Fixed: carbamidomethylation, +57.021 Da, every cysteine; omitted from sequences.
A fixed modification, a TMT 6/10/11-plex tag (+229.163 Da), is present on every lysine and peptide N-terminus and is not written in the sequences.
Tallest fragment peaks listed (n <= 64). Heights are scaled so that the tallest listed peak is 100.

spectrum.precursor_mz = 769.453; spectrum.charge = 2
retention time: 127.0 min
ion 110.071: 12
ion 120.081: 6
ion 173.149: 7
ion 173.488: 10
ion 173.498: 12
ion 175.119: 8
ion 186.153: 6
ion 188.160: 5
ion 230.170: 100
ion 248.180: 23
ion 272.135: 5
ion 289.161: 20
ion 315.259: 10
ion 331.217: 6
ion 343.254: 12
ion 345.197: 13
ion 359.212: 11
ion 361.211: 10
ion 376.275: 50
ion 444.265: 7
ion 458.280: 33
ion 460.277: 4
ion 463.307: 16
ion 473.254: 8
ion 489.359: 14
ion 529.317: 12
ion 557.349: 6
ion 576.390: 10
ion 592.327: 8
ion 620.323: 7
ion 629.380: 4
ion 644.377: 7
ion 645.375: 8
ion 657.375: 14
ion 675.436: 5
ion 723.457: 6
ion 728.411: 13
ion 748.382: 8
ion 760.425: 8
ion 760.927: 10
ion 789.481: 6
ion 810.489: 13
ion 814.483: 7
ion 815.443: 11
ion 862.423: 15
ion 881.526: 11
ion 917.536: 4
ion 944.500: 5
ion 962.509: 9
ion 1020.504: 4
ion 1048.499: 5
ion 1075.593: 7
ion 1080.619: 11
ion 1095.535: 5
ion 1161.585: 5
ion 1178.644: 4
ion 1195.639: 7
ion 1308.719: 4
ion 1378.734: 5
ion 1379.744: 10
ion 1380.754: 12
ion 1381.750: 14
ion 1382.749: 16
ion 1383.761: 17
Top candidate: LDAQASFLSK
ID confidence: 0.99
Modified residues: only the fixed ones | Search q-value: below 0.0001 | Measured neutral mass: 1536.891 Da
Peak assignments: immonium F at 120.08, tag ion at 230.17, a1 at 315.26, b1 at 343.25, y1 at 376.28, b2 at 458.28, y2 at 463.31, b3 at 529.32, y3 at 576.39, a4 at 629.38, b4 at 657.38, y4 at 723.46, b5 at 728.41, y5 at 810.49, b6 at 815.44, y6 at 881.53, b7-H2O at 944.50, b7 at 962.51, b8 at 1075.59, y8 at 1080.62, y9 at 1195.64

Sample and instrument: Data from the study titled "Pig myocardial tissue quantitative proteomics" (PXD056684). This one is from Sus scrofa domesticus. Digestion enzyme: trypsin. Instrument and fragmentation method: Orbitrap Fusion, HCD.